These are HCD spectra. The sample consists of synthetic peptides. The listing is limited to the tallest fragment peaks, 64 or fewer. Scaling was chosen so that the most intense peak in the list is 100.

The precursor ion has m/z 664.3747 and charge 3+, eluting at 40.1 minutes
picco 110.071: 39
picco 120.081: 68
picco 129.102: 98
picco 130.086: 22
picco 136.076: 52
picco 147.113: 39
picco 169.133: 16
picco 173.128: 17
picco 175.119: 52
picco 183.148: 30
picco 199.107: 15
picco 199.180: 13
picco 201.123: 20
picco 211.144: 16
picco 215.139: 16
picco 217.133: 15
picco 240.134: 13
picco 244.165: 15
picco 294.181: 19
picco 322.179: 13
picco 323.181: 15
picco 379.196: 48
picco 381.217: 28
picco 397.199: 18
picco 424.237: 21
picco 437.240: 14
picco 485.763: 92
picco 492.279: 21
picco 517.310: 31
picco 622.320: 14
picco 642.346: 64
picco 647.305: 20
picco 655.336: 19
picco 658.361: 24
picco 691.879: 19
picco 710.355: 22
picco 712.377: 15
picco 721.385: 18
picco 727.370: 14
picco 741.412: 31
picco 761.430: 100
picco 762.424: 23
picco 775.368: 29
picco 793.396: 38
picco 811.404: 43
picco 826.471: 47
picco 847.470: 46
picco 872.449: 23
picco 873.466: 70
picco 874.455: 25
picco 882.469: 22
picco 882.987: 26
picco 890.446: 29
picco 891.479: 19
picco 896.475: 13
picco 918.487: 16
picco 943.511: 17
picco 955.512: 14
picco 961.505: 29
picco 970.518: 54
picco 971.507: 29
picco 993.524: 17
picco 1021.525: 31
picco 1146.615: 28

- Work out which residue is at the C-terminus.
  R, that is, arginine.

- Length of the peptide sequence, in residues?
  The peptide has 19 residues.

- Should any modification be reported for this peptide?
  Modifications to report: none.

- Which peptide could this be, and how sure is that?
  1. EPLGLVVHGKAEPFSAALR, very strong

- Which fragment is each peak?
  m/z 110.071: immonium H
m/z 120.081: immonium F
m/z 175.119: y1
m/z 199.107: a2
m/z 322.179: b3-H2O
m/z 323.181: internal HGK
m/z 379.196: b4-H2O
m/z 381.217: y7 2+
m/z 492.279: b5-H2O
m/z 517.310: y5
m/z 642.346: y12 2+
m/z 658.361: p-H2O 3+
m/z 691.879: y13 2+
m/z 741.412: y14 2+
m/z 761.430: y7
m/z 826.471: y16 2+
m/z 872.449: y8-H2O
m/z 943.511: y9-H2O
m/z 961.505: y9
m/z 1146.615: y11

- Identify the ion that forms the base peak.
  At m/z 761.430: y7, corresponding to the last 7 residues (PFSAALR), charge 1+.

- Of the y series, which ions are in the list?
  y1, y5, y7, y9, y11, y12, y13, y14 and y16.